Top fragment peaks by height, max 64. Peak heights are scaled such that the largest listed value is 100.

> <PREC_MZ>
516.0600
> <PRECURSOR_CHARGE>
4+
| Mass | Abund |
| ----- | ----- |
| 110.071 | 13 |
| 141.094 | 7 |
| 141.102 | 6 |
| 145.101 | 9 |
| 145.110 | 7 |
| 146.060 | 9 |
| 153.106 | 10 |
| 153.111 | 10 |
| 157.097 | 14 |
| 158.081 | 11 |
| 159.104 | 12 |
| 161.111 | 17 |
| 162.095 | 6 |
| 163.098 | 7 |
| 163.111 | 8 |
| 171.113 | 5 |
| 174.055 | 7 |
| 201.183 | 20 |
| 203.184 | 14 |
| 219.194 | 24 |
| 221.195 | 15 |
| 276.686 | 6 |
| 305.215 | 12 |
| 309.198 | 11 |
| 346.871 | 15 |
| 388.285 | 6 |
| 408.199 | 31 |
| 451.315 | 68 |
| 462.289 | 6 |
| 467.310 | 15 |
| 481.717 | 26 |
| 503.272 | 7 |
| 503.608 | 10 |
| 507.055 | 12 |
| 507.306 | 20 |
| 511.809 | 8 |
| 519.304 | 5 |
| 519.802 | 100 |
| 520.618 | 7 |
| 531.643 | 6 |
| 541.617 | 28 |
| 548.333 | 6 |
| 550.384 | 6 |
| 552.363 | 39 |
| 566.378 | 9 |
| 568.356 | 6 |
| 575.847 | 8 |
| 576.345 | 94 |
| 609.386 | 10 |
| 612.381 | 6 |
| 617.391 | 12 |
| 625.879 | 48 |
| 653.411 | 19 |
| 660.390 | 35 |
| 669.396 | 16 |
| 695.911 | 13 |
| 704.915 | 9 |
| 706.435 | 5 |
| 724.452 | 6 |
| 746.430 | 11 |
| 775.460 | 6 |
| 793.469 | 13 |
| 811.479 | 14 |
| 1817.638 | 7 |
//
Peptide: (itraq8)-AK(itraq8)DDLVSATTK(itraq8) (confident)
Mods: an iTRAQ 8-plex tag on the N-terminus, an iTRAQ 8-plex tag on K2 and an iTRAQ 8-plex tag on K11 | Calculated monoisotopic mass: 2060.2245 Da | Mass error: -6.6 ppm
Matched peaks: {"276.686": "y2^2+", "305.215": "whole tag", "451.315": "y1", "462.289": "b3^2+", "511.809": "parent-17^4+", "519.802": "b4^2+", "548.333": "int. K(itraq8)D", "552.363": "y2", "576.345": "b5^2+", "625.879": "b6^2+", "653.411": "y3", "660.390": "b7-18^2+", "669.396": "b7^2+", "695.911": "b8-18^2+", "704.915": "b8^2+", "706.435": "y4-18", "724.452": "y4", "746.430": "b9-18^2+", "793.469": "y5-18", "811.479": "y5"}

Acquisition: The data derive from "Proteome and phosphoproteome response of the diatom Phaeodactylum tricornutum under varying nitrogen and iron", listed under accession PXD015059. The sample was taken from Phaeodactylum tricornutum. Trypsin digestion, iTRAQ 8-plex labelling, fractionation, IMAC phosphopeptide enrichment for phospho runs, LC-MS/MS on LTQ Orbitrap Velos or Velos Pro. Sample details: material: cells; fraction: fraction 3. Spectrometer: LTQ Orbitrap Velos.